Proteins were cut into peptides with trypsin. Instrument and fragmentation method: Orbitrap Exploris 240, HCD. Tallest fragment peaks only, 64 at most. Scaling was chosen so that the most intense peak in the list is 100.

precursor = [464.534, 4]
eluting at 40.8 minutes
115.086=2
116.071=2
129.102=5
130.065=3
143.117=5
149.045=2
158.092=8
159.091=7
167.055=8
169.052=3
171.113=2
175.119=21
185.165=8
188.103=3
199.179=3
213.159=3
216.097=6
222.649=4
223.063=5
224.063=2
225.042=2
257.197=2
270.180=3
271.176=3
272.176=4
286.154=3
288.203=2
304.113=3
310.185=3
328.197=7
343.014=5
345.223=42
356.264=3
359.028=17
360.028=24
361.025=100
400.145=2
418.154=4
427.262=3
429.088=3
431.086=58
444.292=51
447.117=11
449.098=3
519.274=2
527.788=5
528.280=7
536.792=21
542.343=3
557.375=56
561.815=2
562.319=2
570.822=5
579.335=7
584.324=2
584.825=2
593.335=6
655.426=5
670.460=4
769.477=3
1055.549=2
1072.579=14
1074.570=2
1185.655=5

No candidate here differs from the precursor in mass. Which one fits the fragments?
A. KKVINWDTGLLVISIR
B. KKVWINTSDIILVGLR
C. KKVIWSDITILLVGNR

The answer is B. Per candidate, the matched b and y ions number 6 for A, 17 for B and 5 for C.

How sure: 99%
Ions assigned:
  175.119 y1+
  288.203 y2+
  345.223 y3+
  444.292 y4+
  222.649 y4++
  557.375 y5+
  670.460 y6+
  257.197 b2+
  129.102 b2++
  356.264 b3+
  542.343 b4+
  655.426 b5+
  769.477 b6+
  1072.579 b9+
  536.792 b9++
  1185.655 b10+
  593.335 b10++
  158.092 y1-NH3+
  271.176 y2-NH3+
  328.197 y3-NH3+
  427.262 y4-NH3+
  1055.549 b9-NH3+
  527.788 b9-H2O++
  528.280 b9-NH3++
  584.324 b10-H2O++
  584.825 b10-NH3++
  143.117 int GL-CO
  171.113 int GL
  185.165 int LV-CO
  188.103 int NT-CO
  213.159 int LV
  216.097 int NT
  270.180 int LVG
  286.154 int VW
  304.113 int TSD
  418.154 int NTSD
  159.091 imm(W)